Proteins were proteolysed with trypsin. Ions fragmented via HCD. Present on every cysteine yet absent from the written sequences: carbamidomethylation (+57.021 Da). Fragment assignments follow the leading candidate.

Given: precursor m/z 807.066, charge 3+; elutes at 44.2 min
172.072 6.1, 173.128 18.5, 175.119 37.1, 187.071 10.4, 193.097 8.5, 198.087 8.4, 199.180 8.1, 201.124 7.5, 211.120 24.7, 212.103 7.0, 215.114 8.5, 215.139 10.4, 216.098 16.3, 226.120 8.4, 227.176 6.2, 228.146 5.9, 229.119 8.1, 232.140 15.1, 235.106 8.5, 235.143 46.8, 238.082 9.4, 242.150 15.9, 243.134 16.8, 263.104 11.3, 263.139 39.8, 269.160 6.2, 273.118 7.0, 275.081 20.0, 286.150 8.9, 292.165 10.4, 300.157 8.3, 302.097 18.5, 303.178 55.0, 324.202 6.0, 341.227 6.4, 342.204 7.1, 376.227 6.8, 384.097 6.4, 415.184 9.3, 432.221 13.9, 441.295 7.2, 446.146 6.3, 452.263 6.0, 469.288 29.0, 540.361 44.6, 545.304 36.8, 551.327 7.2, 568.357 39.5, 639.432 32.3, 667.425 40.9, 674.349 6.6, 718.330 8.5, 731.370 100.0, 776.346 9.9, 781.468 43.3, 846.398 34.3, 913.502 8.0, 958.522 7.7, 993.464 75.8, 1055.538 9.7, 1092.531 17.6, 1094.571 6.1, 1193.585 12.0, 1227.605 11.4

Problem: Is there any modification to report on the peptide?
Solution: No, none.

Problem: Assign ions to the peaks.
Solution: y1 +R 175.119 | y2 +G 232.140 | y3 +A 303.178 | y4 +E 432.221 | y5 +L 545.304 | y6 +E 674.349 | y7 +G 731.370 | y8 +D 846.398 | y9 +F 993.464 | y10 +V 1092.531 | y11 +T 1193.585 | b2 +AR 228.146 | b3 +L 341.227 | b4 +Q 469.288 | b5 +V 568.357 | b6 +V 667.425 | b7 +N 781.468 | b9 +CN 1055.538 | y2-NH3 215.114 | y3-NH3 286.150 | y8-NH3^2+ 415.184 | b2-NH3 211.120 | b3-NH3 324.202 | b4-NH3 452.263 | b5-NH3 551.327 | a4 441.295 | a5 540.361 | a6 639.432 | internal NG 172.072 | internal TV-CO 173.128 | internal GE 187.071 | internal NT-H2O 198.087 | internal TV 201.124 | internal EL-CO 215.139 | internal NT 216.098 | internal FD-CO 235.106 | internal LQ 242.150 | internal EL 243.134 | internal FD 263.104 | internal GNT 273.118 | internal NC 275.081 | internal GEL 300.157 | internal DGE 302.097 | internal NCNG 446.146

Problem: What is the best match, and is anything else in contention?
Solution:
#1 ARLQVVNCNGNTVFDGELEAGR | secure

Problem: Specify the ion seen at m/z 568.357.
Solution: mz=568.357; ion=b5; description=the first 5 residues (ARLQV), charge 1+

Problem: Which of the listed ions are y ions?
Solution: y1, y2, y3, y4, y5, y6, y7, y8, y9, y10 and y11.

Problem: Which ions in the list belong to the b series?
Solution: b2, b3, b4, b5, b6, b7 and b9.

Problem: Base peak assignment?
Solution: That peak, m/z 731.370, is y7: the last 7 residues (GELEAGR), charge 1+.